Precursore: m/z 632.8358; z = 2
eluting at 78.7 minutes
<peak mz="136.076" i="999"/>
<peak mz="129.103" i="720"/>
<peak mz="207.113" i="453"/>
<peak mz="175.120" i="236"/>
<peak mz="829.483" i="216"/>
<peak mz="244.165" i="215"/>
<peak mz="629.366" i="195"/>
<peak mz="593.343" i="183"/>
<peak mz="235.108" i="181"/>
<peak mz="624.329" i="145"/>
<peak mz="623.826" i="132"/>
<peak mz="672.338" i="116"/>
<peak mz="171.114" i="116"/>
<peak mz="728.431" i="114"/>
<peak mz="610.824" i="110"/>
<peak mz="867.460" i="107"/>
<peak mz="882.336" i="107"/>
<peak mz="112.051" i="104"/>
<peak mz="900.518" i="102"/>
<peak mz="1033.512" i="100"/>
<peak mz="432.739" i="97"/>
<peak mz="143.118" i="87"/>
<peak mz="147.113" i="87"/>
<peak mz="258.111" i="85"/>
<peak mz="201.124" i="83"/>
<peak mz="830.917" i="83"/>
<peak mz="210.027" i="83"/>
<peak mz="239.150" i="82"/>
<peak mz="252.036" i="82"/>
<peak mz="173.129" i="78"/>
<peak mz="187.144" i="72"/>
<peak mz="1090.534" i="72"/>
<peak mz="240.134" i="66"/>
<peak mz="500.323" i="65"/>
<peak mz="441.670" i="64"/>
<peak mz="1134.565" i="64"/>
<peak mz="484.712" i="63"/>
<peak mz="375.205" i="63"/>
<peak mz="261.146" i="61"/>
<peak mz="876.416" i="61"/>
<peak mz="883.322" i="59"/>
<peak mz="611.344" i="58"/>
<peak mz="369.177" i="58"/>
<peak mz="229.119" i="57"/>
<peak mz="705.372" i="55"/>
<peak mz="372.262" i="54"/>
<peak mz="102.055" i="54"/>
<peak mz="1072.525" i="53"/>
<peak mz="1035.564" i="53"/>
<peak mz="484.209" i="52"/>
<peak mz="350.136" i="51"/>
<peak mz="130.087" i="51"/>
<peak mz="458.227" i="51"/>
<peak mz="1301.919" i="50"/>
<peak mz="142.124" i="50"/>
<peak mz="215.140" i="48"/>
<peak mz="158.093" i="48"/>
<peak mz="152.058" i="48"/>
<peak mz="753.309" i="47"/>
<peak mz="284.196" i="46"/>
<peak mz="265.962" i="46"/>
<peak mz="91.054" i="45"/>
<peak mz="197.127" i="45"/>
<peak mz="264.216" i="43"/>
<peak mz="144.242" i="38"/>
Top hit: ITGERDGFLTR
Match confidence: almost certain
Chemical formula: C54H89N17O18; Monoisotopic mass: 1263.6571 Da; Precursor error: -0.1 ppm; Share of listed intensity explained: 20%; Backbone bonds with an ion: 5 of 10; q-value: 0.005; Measured neutral mass: 1263.657 Da; Residues whose order the peaks leave open: I1-T2, G3-E4, R5-D6, G7-F8, L9-T10
Explained peaks:
- E immonium, 102.055
- y1-NH3, 158.093
- y1, 175.120
- a2, 187.144
- b2-H2O, 197.127
- b2, 215.140
- a3, 244.165
- y7++, 432.739
- y5, 593.343
- precursor-NH3++, 624.329
- b6, 672.338
- b8, 876.416
- y9-NH3, 1033.512
- y10-NH3, 1134.565
Apparently also in the isolation window: YADEC(cam)KDIATVEQKPK, 3+, precursor 632.31. Ions: y1 147.113, b2 235.108, b3 350.136, y3 372.262, y4 500.323, y5 629.366, y6 728.431, y7 829.483, b7 882.336, y8 900.518

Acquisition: The sample derives from Staphylococcus aureus. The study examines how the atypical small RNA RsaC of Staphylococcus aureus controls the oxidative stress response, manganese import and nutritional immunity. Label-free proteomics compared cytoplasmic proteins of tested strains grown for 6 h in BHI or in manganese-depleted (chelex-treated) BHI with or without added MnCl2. The sample: material: cytoplasmic proteins; method: label-free nanoLC-MS/MS. Protein cleavage by trypsin.